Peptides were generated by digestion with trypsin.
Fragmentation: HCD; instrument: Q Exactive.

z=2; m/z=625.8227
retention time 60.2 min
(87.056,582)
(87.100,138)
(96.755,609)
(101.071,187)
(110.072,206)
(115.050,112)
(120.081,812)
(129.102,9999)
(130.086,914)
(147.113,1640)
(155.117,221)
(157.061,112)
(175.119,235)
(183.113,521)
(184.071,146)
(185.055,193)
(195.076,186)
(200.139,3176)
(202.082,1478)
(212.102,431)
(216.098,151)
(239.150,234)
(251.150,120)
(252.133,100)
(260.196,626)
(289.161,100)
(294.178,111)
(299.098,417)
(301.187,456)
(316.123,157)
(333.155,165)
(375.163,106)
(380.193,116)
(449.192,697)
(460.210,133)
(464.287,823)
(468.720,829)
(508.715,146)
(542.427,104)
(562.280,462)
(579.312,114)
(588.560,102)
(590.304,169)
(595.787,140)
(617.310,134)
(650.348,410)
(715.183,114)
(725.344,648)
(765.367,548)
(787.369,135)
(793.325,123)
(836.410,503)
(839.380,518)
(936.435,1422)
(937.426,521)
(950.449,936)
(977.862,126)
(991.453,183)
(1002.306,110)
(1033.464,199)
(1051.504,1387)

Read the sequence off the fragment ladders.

Given a precursor m/z of 625.8227 and a charge of 2+, the neutral mass equals 1249.631 Da.

Stepping through the y ions from the C-terminus, beginning from water plus a proton (19.018):
y1 147.113: +128.095 = K
y2 260.196: +113.083 = L/I
y4 464.287: +204.091 = perhaps F + G (order unknown)
y5 579.312: +115.025 = D
y6 650.348: +71.036 = A
y7 765.367: +115.019 = D
y8 836.410: +71.043 = A
y9 950.449: +114.039 = N
y10 1051.504: +101.055 = T
Last y ion to MH+: 199.13 = perhaps A + K (order unknown)

Here is the b series, read from the N-terminus and starting from a proton (1.007):
b2 200.139: +199.132 = perhaps A + K (order unknown)
b3 301.187: +101.048 = T
b(n) 787.369: +486.182 = a gap, left open
b(n) 991.453: +204.084 = perhaps F + G (order unknown)
(MH+ - H2O) less the final b ion: 241.17 = perhaps K + L/I (order unknown)

Result: [gap 199.132]TNADAD[gap 204.084]LK, incomplete where a mass is shown. Leu and Ile weigh the same, so both are written L.

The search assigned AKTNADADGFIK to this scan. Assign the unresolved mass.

199.132 = AK (calculated 199.132)
204.084 = GF (calculated 204.090)
Its calculated mass is 1249.630 Da, and the precursor gives 1249.631.

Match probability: 99%
Labelled peaks:
m/z 147.113: y1
m/z 260.196: y2
m/z 464.287: y4
m/z 579.312: y5
m/z 650.348: y6
m/z 765.367: y7
m/z 836.410: y8
m/z 950.449: y9
m/z 1051.504: y10
m/z 590.304: y11++
m/z 200.139: b2
m/z 301.187: b3
m/z 787.369: b8
m/z 991.453: b10
m/z 129.102: y1-H2O
m/z 130.086: y1-NH3
m/z 562.280: y5-NH3
m/z 183.113: b2-NH3
m/z 617.310: prec-NH3++
m/z 87.056: imm. N
m/z 120.081: imm. F